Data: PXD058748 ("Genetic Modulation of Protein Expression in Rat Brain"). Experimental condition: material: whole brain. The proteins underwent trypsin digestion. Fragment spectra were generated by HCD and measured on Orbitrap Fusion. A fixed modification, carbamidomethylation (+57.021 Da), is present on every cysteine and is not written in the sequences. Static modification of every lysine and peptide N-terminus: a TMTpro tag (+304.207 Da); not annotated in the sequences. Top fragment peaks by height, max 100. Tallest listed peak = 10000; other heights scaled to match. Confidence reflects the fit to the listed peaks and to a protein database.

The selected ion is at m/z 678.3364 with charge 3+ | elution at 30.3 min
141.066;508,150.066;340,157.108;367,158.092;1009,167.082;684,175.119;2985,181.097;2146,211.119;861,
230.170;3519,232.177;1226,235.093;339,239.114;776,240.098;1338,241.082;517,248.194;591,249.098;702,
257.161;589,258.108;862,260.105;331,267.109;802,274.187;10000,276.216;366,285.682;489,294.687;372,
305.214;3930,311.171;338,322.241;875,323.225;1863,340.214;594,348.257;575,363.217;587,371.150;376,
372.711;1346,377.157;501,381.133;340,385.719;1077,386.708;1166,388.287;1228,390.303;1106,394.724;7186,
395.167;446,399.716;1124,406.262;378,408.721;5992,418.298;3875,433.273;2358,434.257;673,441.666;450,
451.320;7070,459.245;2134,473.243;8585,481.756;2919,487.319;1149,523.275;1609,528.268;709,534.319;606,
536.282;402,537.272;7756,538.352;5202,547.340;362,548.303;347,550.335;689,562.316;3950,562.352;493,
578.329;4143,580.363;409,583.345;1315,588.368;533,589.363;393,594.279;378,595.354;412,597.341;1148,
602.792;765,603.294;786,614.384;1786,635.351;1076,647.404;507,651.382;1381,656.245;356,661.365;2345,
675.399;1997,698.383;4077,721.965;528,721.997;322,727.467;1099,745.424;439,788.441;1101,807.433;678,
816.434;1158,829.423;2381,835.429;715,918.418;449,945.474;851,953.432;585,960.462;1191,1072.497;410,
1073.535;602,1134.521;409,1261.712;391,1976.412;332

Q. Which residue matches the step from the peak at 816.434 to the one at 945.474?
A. The gap comes to 129.040. The residue that fits is glutamate (E), residue mass 129.043.

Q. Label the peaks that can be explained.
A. 451.32: y1 +K | 538.35: y2 +S | 698.38: y3 +C | 829.42: y4 +M | 960.46: y5 +M | 418.30: b1 +L | 578.33: b2 +C | 816.43: b4 +TH | 408.72: b4++ | 945.47: b5 +E | 473.24: b5++ | 1073.54: b6 +Q | 537.27: b6++ | 602.79: b7++ +M | 661.37: b3-H2O | 399.72: b4-H2O++ | 528.27: b6-H2O++ | 594.28: b7-NH3++ | 390.30: a1 | 550.34: a2 | 651.38: a3 | 788.44: a4 | 211.12: internal TH-CO | 239.11: internal TH | 240.10: internal EQ-H2O | 249.10: internal HE-H2O | 258.11: internal EQ | 260.11: internal QM | 267.11: internal HE | 377.16: internal HEQ-H2O | 395.17: internal HEQ | 305.21: cleaved tag | 603.29: b7++ 13C

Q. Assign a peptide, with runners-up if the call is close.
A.
1. LCTHEQMMCSK - high, 99%